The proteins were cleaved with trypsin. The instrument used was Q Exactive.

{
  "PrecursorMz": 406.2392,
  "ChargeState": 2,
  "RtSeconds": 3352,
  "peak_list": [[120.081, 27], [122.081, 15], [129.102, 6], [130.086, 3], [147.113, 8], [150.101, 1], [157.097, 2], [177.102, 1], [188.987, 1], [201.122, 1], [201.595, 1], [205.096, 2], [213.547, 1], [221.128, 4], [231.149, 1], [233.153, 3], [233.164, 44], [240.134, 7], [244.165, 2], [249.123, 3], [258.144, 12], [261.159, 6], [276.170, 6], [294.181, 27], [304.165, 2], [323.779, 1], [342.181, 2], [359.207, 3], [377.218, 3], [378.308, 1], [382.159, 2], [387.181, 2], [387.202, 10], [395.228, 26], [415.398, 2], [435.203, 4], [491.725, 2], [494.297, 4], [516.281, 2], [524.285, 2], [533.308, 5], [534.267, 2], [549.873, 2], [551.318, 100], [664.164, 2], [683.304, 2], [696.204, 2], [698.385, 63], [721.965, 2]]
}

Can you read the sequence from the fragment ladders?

The neutral mass calculated from the precursor m/z 406.2392 and charge 2+ is 810.464 Da.

Reading from the C-terminal end, the y series starts at water plus a proton (19.018):
y1 147.113: +128.095 = K
y2 294.181: +147.068 = F
y3 395.228: +101.047 = T
y4 494.297: +99.069 = V
y5 551.318: +57.021 = G
y6 698.385: +147.067 = F
Interval from the last y ion to the full peptide (MH+): 113.09 = L/I

With a calculated mass of 810.464 Da, LFGVTFK is the matched peptide. Telling L from I takes more than these masses.

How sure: 99%
Matched peaks:
120.081 → F immonium
129.102 → y1-H2O
130.086 → y1-NH3
147.113 → y1
157.097 → internal GV
177.102 → internal FG-CO
201.122 → internal VT
205.096 → internal FG
221.128 → internal TF-CO
233.164 → a2
240.134 → internal GVT-H2O
249.123 → internal TF
258.144 → internal GVT
261.159 → b2
276.170 → y2-H2O
294.181 → y2
304.165 → internal FGV
377.218 → y3-H2O
395.228 → y3
494.297 → y4
533.308 → y5-H2O
551.318 → y5
698.385 → y6